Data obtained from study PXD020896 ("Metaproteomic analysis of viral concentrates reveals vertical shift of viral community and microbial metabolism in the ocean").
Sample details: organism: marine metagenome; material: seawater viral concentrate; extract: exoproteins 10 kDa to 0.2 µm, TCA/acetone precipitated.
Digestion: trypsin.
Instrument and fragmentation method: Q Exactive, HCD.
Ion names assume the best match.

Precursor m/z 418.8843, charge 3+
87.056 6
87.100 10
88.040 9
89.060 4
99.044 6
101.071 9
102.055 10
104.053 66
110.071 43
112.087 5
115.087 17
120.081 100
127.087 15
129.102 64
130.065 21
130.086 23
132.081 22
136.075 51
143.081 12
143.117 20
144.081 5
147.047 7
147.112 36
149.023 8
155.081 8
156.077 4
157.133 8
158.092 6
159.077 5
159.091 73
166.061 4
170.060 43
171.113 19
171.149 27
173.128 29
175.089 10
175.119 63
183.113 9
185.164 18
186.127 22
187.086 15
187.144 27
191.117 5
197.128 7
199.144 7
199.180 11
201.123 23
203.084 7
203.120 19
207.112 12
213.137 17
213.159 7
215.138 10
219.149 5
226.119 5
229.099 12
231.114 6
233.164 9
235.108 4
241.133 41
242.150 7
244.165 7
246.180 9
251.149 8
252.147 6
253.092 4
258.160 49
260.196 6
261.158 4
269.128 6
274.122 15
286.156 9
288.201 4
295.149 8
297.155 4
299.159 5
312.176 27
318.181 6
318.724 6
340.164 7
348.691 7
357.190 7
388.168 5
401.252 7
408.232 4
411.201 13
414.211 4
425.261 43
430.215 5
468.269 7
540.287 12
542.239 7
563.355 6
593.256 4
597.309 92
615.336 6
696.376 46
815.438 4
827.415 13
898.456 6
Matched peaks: 175.12 is y(1) +R, 312.18 is y(2) +H, 425.26 is y(3) +I, 213.14 is y(3)++, 540.29 is y(4) +D, 597.31 is y(5) +G, 299.16 is y(5)++, 696.38 is y(6) +V, 348.69 is y(6)++, 827.42 is y(7) +M, 414.21 is y(7)++, 898.46 is y(8) +A, 286.16 is b(2) +WV, 357.19 is b(3) +A, 158.09 is y(1)-NH3, 295.15 is y(2)-NH3, 408.23 is y(3)-NH3, 258.16 is a(2), 242.15 is int. VAA, 274.12 is int. AAM, 88.04 is immonium D, 104.05 is immonium M, 110.07 is immonium H, 112.09 is immonium R-NH3, 159.09 is immonium W
Rank 1: WVAAMVGDIHR
Reliability: very high
Also possible: none
Cleavages seen: 9 of 10
Measured neutral mass: 1253.631 Da
Order not shown by the fragments: W1-V2